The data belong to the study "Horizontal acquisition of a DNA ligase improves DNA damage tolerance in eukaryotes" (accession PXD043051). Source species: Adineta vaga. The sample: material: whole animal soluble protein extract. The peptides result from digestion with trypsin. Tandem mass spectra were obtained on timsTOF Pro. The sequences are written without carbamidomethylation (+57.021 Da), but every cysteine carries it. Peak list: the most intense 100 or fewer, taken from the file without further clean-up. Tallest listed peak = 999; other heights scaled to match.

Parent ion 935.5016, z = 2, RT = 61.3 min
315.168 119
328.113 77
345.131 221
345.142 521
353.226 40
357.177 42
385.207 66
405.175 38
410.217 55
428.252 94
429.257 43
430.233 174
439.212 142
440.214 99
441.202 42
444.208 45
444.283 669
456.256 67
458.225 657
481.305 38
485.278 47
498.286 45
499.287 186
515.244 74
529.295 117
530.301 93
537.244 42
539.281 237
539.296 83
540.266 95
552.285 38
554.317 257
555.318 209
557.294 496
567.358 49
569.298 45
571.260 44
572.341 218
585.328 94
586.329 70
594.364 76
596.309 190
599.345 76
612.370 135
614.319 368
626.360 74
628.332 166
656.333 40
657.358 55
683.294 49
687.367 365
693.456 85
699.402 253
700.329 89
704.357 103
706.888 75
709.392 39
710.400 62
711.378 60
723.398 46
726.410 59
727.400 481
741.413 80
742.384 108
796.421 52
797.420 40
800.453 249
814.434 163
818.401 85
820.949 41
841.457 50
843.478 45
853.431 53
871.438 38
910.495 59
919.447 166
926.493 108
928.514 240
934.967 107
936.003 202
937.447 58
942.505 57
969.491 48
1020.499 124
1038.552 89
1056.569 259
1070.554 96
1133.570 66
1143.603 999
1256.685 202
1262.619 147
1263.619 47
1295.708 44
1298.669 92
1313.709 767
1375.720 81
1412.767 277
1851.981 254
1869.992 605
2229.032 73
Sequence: TQDLVGISQQLDQPSIK [confident]
Monoisotopic mass: 1868.9844 Da
Error: +2.3 ppm
Explained intensity: 63%
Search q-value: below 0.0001
Fragment ions:
328.113 b3-NH3+
345.142 b3+
357.177 internal-QDL
385.207 internal-DLVG
430.233 a4+
441.202 b4-NH3+
444.283 y4+
458.225 b4+
539.281 b5-H2O+
540.266 b5-NH3+
557.294 b5+
572.341 y5+
596.309 b6-H2O+
614.319 b6+
657.358 y12++
687.367 y6+
699.402 a7+
706.888 y13++
709.392 b7-H2O+
727.400 b7+
796.421 b8-H2O+
797.420 b8-H2O+ isotope
800.453 y7+
814.434 b8+
820.949 y15++
910.495 y8-H2O+
926.493 precursor-H2O++
928.514 y8+
1038.552 y9-H2O+
1056.569 y9+
1070.554 b10+
1143.603 y10+
1256.685 y11+
1295.708 y12-H2O+
1298.669 b12+
1313.709 y12+
1412.767 y13+
1869.992 precursor+